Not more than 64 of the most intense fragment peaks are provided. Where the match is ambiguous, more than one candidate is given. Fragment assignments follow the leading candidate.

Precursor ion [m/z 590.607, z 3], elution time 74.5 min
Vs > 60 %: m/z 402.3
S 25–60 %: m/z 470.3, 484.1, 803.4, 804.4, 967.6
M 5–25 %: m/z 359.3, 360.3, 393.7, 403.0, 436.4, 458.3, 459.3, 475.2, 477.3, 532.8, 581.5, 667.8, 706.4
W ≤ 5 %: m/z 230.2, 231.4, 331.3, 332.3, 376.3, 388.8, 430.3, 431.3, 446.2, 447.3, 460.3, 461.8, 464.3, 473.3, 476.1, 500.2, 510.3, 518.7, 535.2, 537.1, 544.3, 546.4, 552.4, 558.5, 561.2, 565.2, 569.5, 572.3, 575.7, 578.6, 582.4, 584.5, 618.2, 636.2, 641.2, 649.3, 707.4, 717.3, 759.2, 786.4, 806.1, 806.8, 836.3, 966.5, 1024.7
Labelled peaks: {"436.4": "y3", "535.2": "y4", "649.3": "y5", "706.4": "y6", "803.4": "y7", "402.3": "y7^2", "641.2": "b6", "403.0": "b7^2", "967.6": "b8", "532.8": "b9^2", "561.2": "b10^2", "667.8": "b12^2", "484.1": "y8^2 or b8^2", "707.4": "y6 isotope"}
Peptide matches:
* SGHEVMYYPGNVNFR | 0.99
Mods: none; Intensity explained: 60%; Bond coverage: 7 of 14; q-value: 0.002; Measured neutral mass: 1768.799 Da; Order not shown by the fragments: S1-M6, N13-R15

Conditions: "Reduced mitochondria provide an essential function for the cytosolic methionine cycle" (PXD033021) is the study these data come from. Organism: Paratrimastix pyriformis. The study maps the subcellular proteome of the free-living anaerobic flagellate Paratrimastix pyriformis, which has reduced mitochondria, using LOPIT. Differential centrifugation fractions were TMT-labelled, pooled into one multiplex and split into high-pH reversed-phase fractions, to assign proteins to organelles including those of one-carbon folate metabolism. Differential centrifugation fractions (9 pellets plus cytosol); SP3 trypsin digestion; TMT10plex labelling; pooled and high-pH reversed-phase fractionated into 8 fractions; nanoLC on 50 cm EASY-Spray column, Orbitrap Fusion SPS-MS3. Experimental condition: material: cells; tmt channels: differential centrifugation subcellular fractions (LOPIT). Protease: trypsin. Mass spectrometer: Orbitrap Fusion. Fragmentation method: CID. Fragment tolerance: 0.5 m/z.